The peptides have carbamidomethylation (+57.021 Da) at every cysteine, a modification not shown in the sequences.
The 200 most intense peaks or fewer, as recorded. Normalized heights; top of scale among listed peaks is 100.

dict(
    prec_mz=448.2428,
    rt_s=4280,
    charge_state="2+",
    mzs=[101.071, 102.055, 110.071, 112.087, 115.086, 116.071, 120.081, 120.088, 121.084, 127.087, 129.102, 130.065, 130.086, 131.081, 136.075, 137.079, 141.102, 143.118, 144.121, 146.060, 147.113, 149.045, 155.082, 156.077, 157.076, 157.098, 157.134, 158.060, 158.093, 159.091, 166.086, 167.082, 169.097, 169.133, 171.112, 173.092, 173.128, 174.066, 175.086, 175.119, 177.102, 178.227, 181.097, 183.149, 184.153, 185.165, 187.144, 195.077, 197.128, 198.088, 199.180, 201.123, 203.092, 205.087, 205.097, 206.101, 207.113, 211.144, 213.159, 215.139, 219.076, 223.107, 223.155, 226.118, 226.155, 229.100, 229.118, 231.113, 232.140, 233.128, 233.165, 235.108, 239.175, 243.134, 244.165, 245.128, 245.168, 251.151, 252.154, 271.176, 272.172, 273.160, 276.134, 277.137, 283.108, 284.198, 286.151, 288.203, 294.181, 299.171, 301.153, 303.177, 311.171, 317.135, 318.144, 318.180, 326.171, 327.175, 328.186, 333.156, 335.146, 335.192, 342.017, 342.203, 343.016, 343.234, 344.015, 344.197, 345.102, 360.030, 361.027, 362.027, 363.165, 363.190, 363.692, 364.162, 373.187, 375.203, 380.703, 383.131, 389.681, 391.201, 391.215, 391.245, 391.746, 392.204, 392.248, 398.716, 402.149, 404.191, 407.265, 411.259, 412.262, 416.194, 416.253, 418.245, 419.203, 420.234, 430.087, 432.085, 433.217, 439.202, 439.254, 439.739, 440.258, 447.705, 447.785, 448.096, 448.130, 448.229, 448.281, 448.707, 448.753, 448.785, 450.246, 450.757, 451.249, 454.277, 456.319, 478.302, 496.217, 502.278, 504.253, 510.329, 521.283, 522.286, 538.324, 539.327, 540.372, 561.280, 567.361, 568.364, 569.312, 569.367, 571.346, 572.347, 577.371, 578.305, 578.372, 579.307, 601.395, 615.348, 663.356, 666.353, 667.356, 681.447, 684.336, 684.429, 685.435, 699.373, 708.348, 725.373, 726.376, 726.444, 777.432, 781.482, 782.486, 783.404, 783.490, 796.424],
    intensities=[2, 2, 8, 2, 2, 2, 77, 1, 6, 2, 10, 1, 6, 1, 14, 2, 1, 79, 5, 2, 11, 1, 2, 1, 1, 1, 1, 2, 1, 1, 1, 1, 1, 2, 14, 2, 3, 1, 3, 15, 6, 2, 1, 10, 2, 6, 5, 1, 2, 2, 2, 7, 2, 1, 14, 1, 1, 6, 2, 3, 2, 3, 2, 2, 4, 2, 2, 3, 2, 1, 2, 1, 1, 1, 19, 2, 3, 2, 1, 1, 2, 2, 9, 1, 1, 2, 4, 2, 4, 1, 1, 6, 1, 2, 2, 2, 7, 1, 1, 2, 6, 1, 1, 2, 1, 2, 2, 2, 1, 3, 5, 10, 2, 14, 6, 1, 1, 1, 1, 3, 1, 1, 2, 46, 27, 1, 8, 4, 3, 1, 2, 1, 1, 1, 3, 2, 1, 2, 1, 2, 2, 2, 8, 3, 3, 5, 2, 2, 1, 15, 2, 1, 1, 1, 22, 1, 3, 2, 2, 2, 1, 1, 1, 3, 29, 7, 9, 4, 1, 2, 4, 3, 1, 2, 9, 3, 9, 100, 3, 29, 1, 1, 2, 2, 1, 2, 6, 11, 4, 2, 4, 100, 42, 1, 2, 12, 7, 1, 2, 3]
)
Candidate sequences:
  GIFGAFQR (confidence 0.99)
Mods: none
Calculated mass: 894.4712 Da
Share of listed intensity explained: 52%
Backbone bonds with an ion: 6 of 7
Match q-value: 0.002
Protein: ATP synthase F(0) complex subunit f, mitochondrial (ATP5MF, P56134)
Protein's organism: Homo sapiens
Neutral mass: 894.471 Da
Peptide ends: one end was not made by the enzyme
Residues the ladder does not order: G1-I2
Ions assigned: 101.071 immonium Q, 112.087 immonium R-NH3, 120.081 immonium F, 121.084 immonium F isotope, 143.118 a(2), 144.121 a(2) isotope, 158.093 y(1)-NH3, 171.112 b(2), 175.119 y(1), 177.102 FG-CO internal, 205.097 FG internal, 206.101 FG internal isotope, 276.134 FQ internal, 277.137 FQ internal isotope, 286.151 y(2)-NH3, 303.177 y(2), 318.180 b(3), 363.190 y(6)²⁺, 363.692 y(6)²⁺ isotope, 375.203 b(4), 404.191 GAFQ internal, 433.217 y(3)-NH3, 450.246 y(3), 451.249 y(3) isotope, 504.253 y(4)-NH3, 521.283 y(4), 522.286 y(4) isotope, 561.280 y(5)-NH3, 578.305 y(5), 579.307 y(5) isotope, 708.348 y(6)-NH3, 725.373 y(6), 726.376 y(6) isotope

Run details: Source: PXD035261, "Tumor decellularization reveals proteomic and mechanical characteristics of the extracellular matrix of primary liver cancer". The analysed material came from Homo sapiens. Cleavage enzyme: trypsin. Measured on Orbitrap Fusion Lumos (HCD).